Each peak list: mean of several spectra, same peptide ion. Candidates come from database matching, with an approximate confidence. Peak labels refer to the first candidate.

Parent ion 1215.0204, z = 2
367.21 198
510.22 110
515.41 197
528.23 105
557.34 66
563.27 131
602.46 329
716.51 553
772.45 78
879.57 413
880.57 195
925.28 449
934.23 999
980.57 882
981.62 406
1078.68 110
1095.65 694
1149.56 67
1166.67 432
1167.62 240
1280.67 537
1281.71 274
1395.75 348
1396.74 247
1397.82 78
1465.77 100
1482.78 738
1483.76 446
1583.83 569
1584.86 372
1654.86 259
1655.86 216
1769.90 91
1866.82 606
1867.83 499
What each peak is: 515.41 y4 | 602.46 y5 +S | 716.51 y6 +N | 879.57 y7 +Y | 980.57 y8 +T | 1095.65 y9 +D | 1166.67 y10 +A | 1280.67 y11 +N | 1395.75 y12 +D | 1482.78 y13 +S | 1583.83 y14 +T | 1654.86 y15 +A | 1769.90 y16 +D | 1866.82 y17 +P | 934.23 y17^2+ | 563.27 b6 | 1078.68 y9-NH3 | 1465.77 y13-NH3 | 880.57 y7 isotope | 981.62 y8 isotope | 1167.62 y10 isotope | 1281.71 y11 isotope | 1396.74 y12 isotope | 1483.76 y13 isotope | 1584.86 y14 isotope | 1655.86 y15 isotope | 1867.83 y17 isotope
Leading candidate: GDSSSEPDATSDNADTYNSNLIR [99%]
Modified residues: none
Elemental formula: C96H149N29O45
Calculated mass: 2428.0262 Da
Share of listed intensity explained: 90%
Residues the ladder does not order: G1-E6, N20-R23

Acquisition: Taxonomy: Zea mays. Method used for fragmentation: HCD. Fragment masses are of low resolution, good to about 0.5 m/z.